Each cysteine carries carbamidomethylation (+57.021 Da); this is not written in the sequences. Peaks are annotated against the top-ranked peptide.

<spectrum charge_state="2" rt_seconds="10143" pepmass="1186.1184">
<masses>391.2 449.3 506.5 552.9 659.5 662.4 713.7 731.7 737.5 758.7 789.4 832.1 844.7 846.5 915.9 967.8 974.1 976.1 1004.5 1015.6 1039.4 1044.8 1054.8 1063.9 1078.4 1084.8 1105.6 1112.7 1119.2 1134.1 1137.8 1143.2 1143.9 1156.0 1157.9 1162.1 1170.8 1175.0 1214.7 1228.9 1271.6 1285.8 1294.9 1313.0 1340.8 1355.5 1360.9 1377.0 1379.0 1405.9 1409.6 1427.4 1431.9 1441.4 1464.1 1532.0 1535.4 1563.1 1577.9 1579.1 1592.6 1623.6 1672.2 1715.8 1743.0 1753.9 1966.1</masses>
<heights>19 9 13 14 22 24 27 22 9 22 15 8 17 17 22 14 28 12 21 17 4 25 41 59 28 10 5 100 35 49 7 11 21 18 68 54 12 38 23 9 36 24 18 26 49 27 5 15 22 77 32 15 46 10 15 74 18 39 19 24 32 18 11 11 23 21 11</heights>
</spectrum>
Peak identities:
731.7 → y6
844.7 → y7
1157.9 → y10
1228.9 → y11
789.4 → b7
1015.6 → b9
1214.7 → b11
1285.8 → b12
1753.9 → b16
1966.1 → b18-H2O
Candidate peptides:
1. [Carbamyl]-DGEVTDEILQAALEIITEQLK, 40%
2. something else, 60%

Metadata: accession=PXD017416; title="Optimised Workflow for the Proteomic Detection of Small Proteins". The sample material stems from Bacillus subtilis subsp. subtilis str. 168. Sample conditions: strain: 168 trp+; material: cells; extract: Lys-C digest; method: LTQ Orbitrap Elite, CID. How were the ions fragmented? By CID. Fragment m/z values are accurate only to about 0.5.